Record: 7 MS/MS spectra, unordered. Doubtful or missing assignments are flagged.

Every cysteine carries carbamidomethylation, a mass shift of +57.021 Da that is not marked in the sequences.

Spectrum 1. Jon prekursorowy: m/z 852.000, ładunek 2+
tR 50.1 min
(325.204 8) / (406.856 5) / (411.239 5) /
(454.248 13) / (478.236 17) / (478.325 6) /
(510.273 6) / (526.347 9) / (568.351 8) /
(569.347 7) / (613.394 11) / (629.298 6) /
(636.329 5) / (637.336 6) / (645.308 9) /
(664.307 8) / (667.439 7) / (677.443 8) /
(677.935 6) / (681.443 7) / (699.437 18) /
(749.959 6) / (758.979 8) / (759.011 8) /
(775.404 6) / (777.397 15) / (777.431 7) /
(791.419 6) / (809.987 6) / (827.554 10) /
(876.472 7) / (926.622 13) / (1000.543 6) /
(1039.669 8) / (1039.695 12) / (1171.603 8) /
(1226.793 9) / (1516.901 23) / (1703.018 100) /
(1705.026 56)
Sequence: SVYQWIVKPQTIIK
Probability correct: 90%
Other candidates: none close
Matched intensity: 30%
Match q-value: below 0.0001
Order taken from the database: S1-V2, Y3-Q4, P9-K14
Ion assignments: {"478.236": "b4", "613.394": "y10²⁺", "664.307": "b5", "681.443": "y6-H2O", "699.437": "y6", "749.959": "y12-H2O²⁺", "777.397": "b6", "827.554": "y7", "876.472": "b7", "926.622": "y8", "1039.695": "y9", "1516.901": "y12"}

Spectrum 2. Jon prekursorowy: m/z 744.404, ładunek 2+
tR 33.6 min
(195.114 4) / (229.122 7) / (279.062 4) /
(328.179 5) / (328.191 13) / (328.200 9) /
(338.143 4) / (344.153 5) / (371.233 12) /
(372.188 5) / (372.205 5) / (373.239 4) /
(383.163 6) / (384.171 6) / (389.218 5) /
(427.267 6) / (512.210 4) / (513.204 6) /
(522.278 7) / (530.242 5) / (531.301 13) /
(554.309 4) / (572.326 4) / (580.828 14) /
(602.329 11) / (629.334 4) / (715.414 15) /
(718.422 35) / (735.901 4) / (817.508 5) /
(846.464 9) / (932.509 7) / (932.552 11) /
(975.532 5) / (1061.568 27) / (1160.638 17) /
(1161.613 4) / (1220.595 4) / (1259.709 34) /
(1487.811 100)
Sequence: DLVVEDVSNKELK
Probability correct: 90%
Other candidates: none close
Matched intensity: 40%
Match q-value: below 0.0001
Order taken from the database: D1-L2, E5-V7, S8-K13
Ion assignments: {"229.122": "b2", "328.191": "b3", "344.153": "internal VED", "371.233": "y3-H2O", "427.267": "b4", "522.278": "y9-H2O²⁺", "580.828": "y10²⁺", "718.422": "y6", "735.901": "precursor-NH3²⁺", "1061.568": "y9", "1160.638": "y10", "1259.709": "y11"}

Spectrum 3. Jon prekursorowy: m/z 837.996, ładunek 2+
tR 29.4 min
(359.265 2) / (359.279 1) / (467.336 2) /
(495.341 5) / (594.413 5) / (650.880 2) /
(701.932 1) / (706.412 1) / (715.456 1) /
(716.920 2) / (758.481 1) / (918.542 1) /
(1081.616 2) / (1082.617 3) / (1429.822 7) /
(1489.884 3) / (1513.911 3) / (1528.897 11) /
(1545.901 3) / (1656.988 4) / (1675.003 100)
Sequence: KGPLVVYGTEGSKIVK
Probability correct: 90%
Other candidates: none close
Matched intensity: 86%
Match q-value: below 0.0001
Order taken from the database: K1-G2, P3-V5, G8-K13
Ion assignments: {"359.265": "y3", "495.341": "b5", "594.413": "b6", "706.412": "b14-H2O²⁺", "918.542": "y9", "1081.616": "y10", "1429.822": "b14", "1489.884": "y14", "1528.897": "b15", "1675.003": "precursor"}

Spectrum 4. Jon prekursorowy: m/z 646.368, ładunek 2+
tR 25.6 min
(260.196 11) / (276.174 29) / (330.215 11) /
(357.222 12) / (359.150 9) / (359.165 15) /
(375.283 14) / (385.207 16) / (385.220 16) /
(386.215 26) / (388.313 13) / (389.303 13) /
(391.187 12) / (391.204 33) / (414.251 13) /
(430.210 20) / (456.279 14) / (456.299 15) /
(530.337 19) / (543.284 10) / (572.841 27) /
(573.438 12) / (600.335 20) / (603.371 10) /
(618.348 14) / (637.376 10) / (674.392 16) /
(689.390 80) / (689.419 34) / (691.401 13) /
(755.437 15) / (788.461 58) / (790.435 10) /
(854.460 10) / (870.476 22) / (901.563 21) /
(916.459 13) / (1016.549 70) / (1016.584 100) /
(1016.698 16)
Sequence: FKDLVADDKLK
Probability correct: 99%
Other candidates: none close
Matched intensity: 44%
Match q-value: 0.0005
Order taken from the database: D7-K9, L10-K11
Ion assignments: {"260.196": "y2", "276.174": "b2", "386.215": "y7-NH3²⁺", "391.204": "b3", "572.841": "y10²⁺", "600.335": "y5-H2O", "618.348": "y5", "637.376": "precursor-H2O²⁺", "674.392": "b6", "689.390": "y6", "788.461": "y7", "1016.549": "y9"}

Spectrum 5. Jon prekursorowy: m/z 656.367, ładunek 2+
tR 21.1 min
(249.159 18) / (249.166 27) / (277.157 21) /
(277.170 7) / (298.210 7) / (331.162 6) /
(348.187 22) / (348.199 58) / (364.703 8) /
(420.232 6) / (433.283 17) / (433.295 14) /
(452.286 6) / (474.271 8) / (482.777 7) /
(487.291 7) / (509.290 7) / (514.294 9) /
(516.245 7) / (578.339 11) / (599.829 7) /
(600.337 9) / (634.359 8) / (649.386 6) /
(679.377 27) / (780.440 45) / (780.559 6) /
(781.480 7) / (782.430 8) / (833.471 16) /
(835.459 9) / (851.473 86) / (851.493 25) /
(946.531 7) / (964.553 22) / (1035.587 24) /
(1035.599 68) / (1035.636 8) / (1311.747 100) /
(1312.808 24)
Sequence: LYAIATTSTSKR
Probability correct: 90%
Other candidates: none close
Matched intensity: 39%
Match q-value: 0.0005
Order taken from the database: A5-T6, S8-R12
Ion assignments: {"249.159": "a2", "277.157": "b2", "348.199": "b3", "474.271": "y4-NH3", "482.777": "y9²⁺", "509.290": "y10-H2O²⁺", "578.339": "y5", "599.829": "y11²⁺", "679.377": "y6", "851.473": "y8", "946.531": "y9-H2O", "964.553": "y9", "1035.587": "y10"}

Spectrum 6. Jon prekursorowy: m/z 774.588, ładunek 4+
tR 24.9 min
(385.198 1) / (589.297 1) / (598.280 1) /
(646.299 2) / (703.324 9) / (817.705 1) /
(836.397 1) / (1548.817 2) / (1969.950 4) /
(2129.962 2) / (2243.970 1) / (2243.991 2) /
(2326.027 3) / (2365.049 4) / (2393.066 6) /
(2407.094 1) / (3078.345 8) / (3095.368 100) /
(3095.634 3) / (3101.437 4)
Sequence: RGGGGSGCYNCGELGHISKDCGIGGGGGGGER
Probability correct: 60%
Other candidates: something else - 40%
Ion assignments: {"385.198": "b5", "646.299": "y8", "703.324": "y9", "1969.950": "y21", "2129.962": "y22", "2243.991": "y23", "2365.049": "a23", "2393.066": "b23", "2407.094": "y24", "3095.368": "precursor"}

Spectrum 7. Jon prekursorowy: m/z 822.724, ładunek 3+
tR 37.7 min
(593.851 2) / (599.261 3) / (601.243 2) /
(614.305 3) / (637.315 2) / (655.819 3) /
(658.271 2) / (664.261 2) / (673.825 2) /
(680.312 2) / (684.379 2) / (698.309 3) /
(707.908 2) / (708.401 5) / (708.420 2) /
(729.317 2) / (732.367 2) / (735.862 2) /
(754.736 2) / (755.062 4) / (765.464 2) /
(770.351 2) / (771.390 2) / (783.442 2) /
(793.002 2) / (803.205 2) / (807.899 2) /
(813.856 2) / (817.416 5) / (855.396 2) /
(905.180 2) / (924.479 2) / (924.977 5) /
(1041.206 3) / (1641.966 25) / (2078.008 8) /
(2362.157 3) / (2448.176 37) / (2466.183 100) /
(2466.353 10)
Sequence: EMKDDPVRQQELAAYFTHCK
Probability correct: 60%
Other candidates: something else - 40%
Ion assignments: {"614.305": "b10²⁺", "855.396": "y6", "924.479": "y15²⁺", "2078.008": "y17"}

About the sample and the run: Origin (species): Arabidopsis thaliana. The sample: material: seedlings; time: 10 days; extract: anti-GFP immunoprecipitation. Protein cleavage by trypsin. The measurements used timsTOF Pro as the mass spectrometer and CID for fragmentation.